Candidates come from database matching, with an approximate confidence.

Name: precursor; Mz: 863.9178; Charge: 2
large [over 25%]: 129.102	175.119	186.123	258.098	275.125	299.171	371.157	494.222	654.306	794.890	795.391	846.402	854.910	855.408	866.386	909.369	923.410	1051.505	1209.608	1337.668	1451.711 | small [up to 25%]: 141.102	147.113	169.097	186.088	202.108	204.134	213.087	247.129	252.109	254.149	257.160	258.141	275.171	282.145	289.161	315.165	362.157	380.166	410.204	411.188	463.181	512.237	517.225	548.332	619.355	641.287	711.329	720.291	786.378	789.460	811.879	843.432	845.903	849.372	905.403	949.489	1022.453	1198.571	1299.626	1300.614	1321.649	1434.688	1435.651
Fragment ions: y1+ +K = 147.113, y2+ +Q = 275.171, y5+ +YSE = 654.306, y7+ +PD = 866.386, y8+ +K[+57.0215] = 1051.505, y9+ +F = 1198.571, y10+ +T = 1299.626, b2+ +QG = 186.088, b3+ +L = 299.171, y1-H2O+ = 129.102, y2-H2O+ = 257.160, y2-NH3+ = 258.141, b3-NH3+ = 282.145, b4-H2O+ = 410.204, b4-NH3+ = 411.188, b5-NH3+ = 512.237, b7-H2O+ = 843.432, p-H2O++ = 854.910, p-NH3++ = 855.408, int(PDYS) = 463.181
Proposed sequence: QGLETFK[+57.0215]PDYSEQK [0.35]; else QGLETFKPDYSE[+57.0215]QK [0.20]; else QGLETFKPD[+57.0215]YSEQK [0.15]; else something else [0.30]
The fragments leave the site open.
Observed mass: 1725.821 Da

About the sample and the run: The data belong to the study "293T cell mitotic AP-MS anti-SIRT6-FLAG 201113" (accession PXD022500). Sample origin: Homo sapiens. Experimental condition: strain: HEK293T; material: cells; treatment: paclitaxel (mitotic arrest); time: mitosis; medium: DMEM with 10% fetal bovine serum; extract: anti-FLAG immunoprecipitation, in-gel digest. Proteolytic enzyme: trypsin. Instrument and fragmentation method: Q Exactive HF, HCD.